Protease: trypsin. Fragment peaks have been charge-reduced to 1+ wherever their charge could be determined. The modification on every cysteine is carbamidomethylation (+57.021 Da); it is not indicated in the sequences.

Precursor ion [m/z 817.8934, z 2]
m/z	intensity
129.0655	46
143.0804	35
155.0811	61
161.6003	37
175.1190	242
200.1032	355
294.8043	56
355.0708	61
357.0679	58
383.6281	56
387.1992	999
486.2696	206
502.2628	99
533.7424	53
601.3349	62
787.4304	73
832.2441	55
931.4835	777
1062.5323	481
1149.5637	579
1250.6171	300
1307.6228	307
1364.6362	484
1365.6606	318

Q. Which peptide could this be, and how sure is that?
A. GAAAGGTSMGSSTLVPDR
Match probability: 0.99
Not ruled out: none

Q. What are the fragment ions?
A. y3 = 387.1992, y9 = 931.4835, y11 = 1149.5637, y14 = 1364.6362, y10 = 1062.5323, b3 = 200.1032, y13 = 1307.6228, y12 = 1250.6171, y1 = 175.1190, y4 = 486.2696, y7 = 787.4304, b2 = 129.0655, internal AA = 143.0804

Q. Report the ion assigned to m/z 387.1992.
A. The peak at m/z 387.1992 is the ion y3, which here means the last 3 residues (PDR), charge 1+.

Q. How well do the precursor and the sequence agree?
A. The mass error is -0.5 ppm, as the calculated m/z is 817.8938.

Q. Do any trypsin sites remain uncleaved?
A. Missed sites: 0.

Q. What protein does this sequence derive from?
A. HECT-type E3 ubiquitin transferase (LOC113492745, A0A7E5VD20, Trichoplusia ni), residues 1483 to 1500.